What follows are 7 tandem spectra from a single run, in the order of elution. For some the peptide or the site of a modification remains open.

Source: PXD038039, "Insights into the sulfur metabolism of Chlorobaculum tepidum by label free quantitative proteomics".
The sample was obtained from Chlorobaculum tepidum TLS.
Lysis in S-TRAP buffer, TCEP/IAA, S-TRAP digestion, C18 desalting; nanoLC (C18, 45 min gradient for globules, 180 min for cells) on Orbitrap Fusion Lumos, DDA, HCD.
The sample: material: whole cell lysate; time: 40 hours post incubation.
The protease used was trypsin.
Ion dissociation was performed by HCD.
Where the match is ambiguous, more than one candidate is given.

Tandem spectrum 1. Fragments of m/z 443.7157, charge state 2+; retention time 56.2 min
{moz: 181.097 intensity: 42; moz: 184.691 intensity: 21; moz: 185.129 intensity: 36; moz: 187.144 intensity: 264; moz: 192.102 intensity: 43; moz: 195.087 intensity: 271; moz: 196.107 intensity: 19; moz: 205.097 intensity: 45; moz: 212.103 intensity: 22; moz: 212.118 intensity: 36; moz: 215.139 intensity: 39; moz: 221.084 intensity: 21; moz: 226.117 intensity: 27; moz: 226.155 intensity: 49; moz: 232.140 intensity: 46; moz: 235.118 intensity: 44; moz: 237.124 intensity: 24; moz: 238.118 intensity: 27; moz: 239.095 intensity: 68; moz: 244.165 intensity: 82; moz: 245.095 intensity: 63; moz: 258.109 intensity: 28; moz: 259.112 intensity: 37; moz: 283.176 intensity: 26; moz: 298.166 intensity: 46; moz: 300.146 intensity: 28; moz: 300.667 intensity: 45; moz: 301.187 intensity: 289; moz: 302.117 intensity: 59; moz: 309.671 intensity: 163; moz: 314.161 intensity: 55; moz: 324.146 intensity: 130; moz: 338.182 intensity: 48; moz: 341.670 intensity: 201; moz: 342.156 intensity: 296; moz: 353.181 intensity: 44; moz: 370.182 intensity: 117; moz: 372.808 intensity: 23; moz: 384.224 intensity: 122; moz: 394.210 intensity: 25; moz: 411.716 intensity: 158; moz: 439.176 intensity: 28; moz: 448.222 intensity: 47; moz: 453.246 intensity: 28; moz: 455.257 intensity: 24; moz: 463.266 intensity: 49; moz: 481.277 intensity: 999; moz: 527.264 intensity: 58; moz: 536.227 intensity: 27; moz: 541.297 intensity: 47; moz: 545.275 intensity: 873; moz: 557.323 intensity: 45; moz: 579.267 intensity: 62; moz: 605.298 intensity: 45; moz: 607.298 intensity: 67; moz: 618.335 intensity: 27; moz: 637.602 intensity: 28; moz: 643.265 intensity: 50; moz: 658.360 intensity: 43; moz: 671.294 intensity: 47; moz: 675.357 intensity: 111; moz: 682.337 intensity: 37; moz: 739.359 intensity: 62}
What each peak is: y2 +PK (244.165), y3 +G (301.187), y4 +M[Oxidation] (448.222), y5 +P (545.275), y6 +H (682.337), y6(2+) (341.670), y7 +G (739.359), y7(2+) (370.182), b2 +FG (205.097), b3 +H (342.156), b6 +PM[Oxidation]G (643.265), y2-18 (226.155), y3-18 (283.176), y4-64 (384.224), y5-64 (481.277), y6-64 (618.335), y6-64(2+) (309.671), y7-64 (675.357), y7-64(2+) (338.182), b3-18 (324.146), b6-64 (579.267), a3 (314.161), parent-64(2+) (411.716), internal-PM[Oxidation]G (302.117), internal-GHPM[Oxidation] (439.176)
Peptide call: FGHPM[Oxidation]GPK
Est. probability: 99%

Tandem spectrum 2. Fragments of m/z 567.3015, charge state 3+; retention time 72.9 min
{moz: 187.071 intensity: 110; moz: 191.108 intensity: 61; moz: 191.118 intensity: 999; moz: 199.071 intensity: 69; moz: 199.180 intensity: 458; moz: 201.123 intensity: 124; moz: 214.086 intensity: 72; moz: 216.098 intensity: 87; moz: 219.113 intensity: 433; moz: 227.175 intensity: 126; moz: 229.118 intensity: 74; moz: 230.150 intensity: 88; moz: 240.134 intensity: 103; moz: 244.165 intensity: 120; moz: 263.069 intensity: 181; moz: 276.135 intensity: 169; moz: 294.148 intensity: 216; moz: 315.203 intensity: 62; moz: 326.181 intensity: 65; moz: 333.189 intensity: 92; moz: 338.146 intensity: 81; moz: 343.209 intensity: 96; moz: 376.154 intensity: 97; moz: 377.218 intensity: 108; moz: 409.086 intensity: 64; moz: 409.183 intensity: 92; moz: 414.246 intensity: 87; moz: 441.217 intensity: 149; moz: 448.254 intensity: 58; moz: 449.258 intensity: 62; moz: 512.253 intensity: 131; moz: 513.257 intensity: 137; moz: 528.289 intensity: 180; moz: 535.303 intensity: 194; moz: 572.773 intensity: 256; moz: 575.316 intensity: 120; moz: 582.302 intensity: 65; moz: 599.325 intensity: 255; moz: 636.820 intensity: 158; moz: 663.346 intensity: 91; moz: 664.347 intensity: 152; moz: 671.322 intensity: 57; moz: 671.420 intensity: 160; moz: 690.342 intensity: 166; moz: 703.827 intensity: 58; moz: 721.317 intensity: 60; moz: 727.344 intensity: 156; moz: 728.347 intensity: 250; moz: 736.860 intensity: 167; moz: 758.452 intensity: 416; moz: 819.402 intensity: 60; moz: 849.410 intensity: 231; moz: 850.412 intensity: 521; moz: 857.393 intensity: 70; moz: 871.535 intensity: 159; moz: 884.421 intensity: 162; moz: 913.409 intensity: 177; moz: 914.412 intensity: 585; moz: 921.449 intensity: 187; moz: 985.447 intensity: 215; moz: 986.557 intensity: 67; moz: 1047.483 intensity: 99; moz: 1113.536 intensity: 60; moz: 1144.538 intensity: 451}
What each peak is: y3 +SAR (333.189), y5 +LE (575.316), y6 +D (690.342), y8 +GH (884.421), y9 +Y (1047.483), y10 +P (1144.538), y10(2+) (572.773), y11(2+) +K (636.820), y13(2+) +AE (736.860), b2 +LI (227.175), y13-17(2+) (728.347), a2 (199.180)
Peptide call: LIAEKPYGHDLESAR via the M+1 peak
Est. probability: 99%

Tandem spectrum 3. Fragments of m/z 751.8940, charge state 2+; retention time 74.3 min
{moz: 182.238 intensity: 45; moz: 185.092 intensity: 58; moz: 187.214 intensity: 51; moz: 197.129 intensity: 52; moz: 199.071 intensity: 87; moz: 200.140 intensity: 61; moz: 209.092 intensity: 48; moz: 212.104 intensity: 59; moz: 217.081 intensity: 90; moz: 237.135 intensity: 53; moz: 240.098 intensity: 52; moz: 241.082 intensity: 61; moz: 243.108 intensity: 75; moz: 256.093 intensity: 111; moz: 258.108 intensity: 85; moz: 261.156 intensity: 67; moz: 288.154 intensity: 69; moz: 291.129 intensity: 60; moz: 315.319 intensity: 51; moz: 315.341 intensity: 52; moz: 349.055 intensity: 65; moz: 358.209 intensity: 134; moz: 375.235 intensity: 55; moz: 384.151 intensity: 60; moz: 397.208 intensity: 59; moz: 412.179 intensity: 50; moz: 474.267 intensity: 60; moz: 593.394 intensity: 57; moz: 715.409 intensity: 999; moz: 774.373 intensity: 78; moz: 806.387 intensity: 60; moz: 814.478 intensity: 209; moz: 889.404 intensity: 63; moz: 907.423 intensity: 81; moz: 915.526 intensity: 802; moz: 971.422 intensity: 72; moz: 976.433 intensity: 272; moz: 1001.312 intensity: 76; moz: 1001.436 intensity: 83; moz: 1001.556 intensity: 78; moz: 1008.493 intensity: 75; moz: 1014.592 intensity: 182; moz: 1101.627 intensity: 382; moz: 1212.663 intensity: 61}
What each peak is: y3 +TVR (375.235), y7 (715.409), y7(2+) (358.209), y8 +V (814.478), y9 +T (915.526), y10 +V (1014.592), y11 +S (1101.627), y12-17 (1212.663), b3-18 (256.093), b4-18 (384.151), internal-VP (197.129), internal-SE-18 (199.071), internal-SE (217.081), internal-EQ-18 (240.098), internal-EQ (258.108), internal-SVT (288.154)
Peptide call: GSEQSVTVPAATTVR
Est. probability: 90%

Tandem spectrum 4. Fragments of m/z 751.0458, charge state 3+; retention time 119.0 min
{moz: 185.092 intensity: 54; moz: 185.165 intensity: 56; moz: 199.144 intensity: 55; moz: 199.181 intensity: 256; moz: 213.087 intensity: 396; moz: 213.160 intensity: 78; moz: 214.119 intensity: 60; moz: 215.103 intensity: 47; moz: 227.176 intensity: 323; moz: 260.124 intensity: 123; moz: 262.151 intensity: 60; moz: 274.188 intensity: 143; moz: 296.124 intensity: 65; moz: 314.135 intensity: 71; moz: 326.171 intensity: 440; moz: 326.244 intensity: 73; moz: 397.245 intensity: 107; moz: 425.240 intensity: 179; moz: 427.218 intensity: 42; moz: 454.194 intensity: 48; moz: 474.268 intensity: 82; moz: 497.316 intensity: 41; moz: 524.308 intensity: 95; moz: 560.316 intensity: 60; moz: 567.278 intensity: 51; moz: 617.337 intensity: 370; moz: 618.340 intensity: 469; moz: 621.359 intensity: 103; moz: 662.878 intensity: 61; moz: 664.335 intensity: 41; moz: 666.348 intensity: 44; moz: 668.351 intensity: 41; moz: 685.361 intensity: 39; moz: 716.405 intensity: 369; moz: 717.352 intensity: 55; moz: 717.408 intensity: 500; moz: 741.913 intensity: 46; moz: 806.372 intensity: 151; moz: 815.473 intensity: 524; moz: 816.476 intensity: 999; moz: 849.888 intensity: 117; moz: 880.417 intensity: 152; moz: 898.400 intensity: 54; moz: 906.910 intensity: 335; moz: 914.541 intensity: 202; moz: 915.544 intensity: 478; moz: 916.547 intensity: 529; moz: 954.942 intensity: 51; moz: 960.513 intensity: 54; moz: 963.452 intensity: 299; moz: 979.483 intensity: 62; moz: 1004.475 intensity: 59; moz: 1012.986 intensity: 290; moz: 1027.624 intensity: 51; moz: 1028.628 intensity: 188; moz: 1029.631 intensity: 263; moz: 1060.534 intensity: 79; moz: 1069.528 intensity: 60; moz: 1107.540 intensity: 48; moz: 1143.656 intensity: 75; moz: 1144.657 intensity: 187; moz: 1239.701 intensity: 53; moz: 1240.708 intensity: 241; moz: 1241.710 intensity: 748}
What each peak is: none
Peptide call: no confident match

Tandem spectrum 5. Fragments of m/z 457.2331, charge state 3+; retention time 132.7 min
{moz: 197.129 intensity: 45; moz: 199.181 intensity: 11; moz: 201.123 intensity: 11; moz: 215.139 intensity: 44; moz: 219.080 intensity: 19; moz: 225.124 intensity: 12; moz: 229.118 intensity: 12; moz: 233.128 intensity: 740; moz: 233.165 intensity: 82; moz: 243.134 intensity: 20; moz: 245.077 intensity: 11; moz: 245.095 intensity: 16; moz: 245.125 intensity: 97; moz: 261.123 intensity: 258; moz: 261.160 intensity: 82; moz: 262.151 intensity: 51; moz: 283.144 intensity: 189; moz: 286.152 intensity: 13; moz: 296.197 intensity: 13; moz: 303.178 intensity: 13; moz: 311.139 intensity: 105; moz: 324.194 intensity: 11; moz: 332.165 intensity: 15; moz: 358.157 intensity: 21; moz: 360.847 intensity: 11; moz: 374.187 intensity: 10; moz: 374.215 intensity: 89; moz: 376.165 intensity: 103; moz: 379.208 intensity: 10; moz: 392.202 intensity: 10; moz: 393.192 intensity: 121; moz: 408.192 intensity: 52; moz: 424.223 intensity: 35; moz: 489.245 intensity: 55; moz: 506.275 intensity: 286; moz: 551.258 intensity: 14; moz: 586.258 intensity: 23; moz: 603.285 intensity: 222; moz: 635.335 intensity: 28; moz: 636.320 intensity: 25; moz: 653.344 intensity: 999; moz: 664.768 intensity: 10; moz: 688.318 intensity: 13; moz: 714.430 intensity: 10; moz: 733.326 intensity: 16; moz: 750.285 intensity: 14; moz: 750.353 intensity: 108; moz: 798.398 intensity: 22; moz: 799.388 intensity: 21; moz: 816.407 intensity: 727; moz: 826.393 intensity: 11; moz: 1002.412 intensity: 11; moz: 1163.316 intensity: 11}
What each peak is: none
Peptide call: none found

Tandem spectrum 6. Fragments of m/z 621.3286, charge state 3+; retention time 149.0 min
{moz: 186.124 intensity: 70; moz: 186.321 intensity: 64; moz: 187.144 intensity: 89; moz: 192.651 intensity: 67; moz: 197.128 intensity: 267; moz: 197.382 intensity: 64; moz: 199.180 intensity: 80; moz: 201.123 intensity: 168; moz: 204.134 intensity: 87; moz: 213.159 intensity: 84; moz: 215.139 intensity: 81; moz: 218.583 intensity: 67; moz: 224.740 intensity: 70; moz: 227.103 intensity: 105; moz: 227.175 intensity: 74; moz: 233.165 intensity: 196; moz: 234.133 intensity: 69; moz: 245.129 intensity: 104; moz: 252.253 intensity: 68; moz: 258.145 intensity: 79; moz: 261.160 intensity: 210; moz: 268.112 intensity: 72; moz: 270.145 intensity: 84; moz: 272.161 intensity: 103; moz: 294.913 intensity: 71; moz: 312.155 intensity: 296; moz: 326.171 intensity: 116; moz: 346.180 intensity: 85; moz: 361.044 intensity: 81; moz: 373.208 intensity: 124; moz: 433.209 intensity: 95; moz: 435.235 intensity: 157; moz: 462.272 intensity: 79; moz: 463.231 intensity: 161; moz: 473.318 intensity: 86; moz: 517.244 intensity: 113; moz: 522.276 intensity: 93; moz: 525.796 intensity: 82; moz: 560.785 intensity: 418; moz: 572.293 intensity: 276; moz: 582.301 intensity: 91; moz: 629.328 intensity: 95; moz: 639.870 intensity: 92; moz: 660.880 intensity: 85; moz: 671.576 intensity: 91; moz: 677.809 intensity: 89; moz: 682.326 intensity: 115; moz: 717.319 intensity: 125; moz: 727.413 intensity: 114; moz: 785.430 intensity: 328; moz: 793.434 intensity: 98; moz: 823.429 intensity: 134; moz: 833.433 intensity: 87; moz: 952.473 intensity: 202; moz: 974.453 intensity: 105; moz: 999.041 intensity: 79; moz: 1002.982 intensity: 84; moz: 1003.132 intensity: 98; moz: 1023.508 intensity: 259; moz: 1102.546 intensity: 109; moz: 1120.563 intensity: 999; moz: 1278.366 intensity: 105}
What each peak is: y6 (823.429), y7 +E (952.473), y8 +A (1023.508), y9 +P (1120.563), y9(2+) (560.785), y14(2+) (833.433), b2 +PV (197.128), b3 +D (312.155), b6 +LFG (629.328), y2-18 (258.145), y9-18 (1102.546), internal-DLFG (433.209)
Peptide call: PVDLFGLPAEYDRLEK
Est. probability: 90%

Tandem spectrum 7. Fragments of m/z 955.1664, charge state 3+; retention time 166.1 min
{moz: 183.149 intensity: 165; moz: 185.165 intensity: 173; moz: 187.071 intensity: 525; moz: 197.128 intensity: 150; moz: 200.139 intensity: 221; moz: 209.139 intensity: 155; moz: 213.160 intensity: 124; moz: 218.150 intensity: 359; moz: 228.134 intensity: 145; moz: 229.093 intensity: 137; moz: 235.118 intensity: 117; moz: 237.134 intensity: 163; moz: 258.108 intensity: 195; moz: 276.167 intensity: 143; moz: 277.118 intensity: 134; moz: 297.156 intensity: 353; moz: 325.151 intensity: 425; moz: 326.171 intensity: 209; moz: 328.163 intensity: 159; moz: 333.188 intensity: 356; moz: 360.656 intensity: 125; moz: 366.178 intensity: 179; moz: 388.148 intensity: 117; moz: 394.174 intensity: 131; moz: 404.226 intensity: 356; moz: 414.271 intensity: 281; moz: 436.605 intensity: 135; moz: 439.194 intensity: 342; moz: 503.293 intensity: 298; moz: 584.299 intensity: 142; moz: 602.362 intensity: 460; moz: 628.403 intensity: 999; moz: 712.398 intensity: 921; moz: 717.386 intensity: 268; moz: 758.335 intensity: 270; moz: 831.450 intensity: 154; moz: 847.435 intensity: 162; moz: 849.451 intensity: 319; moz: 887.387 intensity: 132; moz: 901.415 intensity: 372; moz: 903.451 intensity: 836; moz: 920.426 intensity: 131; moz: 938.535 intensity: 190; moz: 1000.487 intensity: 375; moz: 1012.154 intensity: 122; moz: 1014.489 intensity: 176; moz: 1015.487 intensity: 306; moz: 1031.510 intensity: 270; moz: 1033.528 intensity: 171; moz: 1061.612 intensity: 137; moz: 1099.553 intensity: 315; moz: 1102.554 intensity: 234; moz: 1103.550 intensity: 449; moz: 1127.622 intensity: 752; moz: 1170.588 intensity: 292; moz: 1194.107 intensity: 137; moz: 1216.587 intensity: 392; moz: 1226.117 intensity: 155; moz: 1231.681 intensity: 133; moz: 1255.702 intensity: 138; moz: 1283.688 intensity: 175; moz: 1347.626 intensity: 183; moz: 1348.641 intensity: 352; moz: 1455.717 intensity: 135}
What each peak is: y2 +AK (218.150), y4 +PV (414.271), y7 +PSN (712.398), y8 +H (849.451), y10 +IV (1061.612), b4 (325.151), b5 +N (439.194), b9 (901.415), b10 +V (1000.487), b11 +V (1099.553), b12 +A (1170.588), b15 +LDG (1455.717), y2-18 (200.139), y8-18 (831.450), y12-64 (1231.681), a4 (297.156), internal-PVE (326.171), internal-VEH (366.178)
Peptide call: AN[Ammonia-loss]GVNPVEHVVALDGLSM[Oxidation]IVHPSNPVAK
Est. probability: 35%